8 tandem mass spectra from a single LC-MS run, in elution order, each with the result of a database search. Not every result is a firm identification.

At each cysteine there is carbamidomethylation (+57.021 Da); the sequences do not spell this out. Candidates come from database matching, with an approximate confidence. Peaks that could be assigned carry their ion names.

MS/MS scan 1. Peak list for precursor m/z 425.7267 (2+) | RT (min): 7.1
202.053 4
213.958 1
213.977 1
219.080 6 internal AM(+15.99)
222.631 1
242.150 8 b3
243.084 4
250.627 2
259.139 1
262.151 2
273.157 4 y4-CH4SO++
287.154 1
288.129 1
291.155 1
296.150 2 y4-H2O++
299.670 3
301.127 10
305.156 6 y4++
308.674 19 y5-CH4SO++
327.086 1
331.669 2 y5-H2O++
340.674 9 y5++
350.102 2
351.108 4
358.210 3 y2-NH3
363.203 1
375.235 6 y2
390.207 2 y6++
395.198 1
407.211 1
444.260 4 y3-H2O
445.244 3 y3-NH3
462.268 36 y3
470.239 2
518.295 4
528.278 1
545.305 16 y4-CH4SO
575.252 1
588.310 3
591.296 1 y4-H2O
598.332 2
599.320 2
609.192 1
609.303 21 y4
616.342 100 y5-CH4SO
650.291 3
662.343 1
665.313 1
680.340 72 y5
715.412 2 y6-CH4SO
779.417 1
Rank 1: AVAM(+15.99)SK(+72.02)R
Conf.: 75%

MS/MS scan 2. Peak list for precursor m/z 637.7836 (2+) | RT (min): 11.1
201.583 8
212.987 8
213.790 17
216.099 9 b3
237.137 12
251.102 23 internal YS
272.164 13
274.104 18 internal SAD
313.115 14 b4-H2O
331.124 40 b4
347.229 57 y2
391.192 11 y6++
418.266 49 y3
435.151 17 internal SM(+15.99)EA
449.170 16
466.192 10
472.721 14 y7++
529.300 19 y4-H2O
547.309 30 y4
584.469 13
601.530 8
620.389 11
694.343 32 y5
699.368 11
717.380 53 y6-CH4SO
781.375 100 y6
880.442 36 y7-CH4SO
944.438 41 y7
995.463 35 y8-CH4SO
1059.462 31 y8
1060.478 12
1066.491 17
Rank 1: GSADYSM(+15.99)EAK(+72.02)K
Conf.: 70%
Other contenders: GSADYSM(+15.99)EAKK(+72.02) (prob. 5%)
Positional isomers that this scan does not fully resolve.

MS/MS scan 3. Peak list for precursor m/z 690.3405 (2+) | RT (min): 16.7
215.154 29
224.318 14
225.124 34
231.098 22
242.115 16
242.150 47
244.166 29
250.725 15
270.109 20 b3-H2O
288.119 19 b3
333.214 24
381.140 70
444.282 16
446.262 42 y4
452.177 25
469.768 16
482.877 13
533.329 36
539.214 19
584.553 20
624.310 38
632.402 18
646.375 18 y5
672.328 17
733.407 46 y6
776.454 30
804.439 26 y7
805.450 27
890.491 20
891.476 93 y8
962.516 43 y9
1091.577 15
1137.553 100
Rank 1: EGTEASASK(+72.02)GLEK with an M+1 precursor
Conf.: 90%
Modified residues: lactylation on K9
Chemical formula: C56H95N15O25
Protein: Signal peptide peptidase (HM13, Q8TCT9)

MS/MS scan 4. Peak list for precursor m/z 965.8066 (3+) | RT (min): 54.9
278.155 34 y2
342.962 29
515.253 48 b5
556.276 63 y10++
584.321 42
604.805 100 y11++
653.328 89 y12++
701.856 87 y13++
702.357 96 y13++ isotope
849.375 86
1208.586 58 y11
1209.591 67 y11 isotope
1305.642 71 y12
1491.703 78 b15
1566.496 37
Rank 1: GADK(+72.02)AKPPPGGGEQEPPPPPAPQDVEMK with an M+2 precursor
Conf.: 25%
Other contenders: GADKAK(+72.02)PPPGGGEQEPPPPPAPQDVEMK with an M+2 precursor (prob. 15%)
Positional isomers that this scan does not fully resolve.

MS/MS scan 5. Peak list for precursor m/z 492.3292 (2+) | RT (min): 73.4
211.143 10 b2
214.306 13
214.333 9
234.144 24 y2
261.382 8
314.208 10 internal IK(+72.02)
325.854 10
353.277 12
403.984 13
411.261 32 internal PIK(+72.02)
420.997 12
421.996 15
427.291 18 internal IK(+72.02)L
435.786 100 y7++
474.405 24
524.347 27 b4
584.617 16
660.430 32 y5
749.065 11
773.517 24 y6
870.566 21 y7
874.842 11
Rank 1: IPIK(+72.02)LISK
Conf.: 90%
Modified residues: lactylation on K4
Chemical formula: C47H86N10O12
Protein: E3 ubiquitin-protein ligase Hakai (CBLL1, Q75N03)

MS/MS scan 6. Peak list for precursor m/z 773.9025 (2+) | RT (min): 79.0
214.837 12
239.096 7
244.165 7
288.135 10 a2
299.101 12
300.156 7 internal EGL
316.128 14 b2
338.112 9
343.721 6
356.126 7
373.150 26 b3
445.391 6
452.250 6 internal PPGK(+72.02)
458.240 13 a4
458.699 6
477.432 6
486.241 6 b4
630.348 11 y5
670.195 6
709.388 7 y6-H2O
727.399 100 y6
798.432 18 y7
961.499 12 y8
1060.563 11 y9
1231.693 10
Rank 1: WEGLVYAPPGK(+72.02)EK with an M+1 precursor
Conf.: 75%

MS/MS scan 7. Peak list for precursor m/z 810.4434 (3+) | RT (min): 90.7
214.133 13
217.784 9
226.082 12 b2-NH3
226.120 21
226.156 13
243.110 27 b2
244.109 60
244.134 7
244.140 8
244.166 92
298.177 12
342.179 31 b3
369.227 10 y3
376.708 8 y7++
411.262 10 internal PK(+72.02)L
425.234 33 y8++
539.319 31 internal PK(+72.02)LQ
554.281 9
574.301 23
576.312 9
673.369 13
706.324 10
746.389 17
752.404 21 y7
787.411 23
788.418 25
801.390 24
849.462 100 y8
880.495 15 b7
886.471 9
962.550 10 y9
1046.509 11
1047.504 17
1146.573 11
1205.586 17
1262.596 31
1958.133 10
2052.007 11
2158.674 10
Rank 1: NQVPK(+72.02)LQPQITM(+15.99)IPPSAQPPR with an M+1 precursor
Conf.: 40%

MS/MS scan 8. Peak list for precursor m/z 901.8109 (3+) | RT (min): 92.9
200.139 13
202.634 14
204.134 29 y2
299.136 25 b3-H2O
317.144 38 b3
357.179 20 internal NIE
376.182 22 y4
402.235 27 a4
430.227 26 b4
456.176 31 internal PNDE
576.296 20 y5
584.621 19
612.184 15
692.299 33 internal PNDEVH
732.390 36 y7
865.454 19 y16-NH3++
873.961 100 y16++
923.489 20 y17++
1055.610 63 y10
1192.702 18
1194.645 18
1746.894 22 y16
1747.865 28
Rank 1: TTNIELQGVPNDEVHPLLGVK(+72.02)GDGK with an M+1 precursor
Conf.: 40%

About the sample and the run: The sample originates from Homo sapiens. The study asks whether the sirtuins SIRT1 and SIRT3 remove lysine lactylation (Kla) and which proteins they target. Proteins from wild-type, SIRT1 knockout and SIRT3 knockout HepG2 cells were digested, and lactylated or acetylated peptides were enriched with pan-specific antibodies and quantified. Sample conditions: strain: HepG2; material: cells; health: hepatoblastoma; genotype: SIRT1 knockout; extract: lysine lactylation peptide enrichment (pan anti-Kla). The digestion used trypsin. MS2 spectra: HCD, acquired on Q Exactive HF.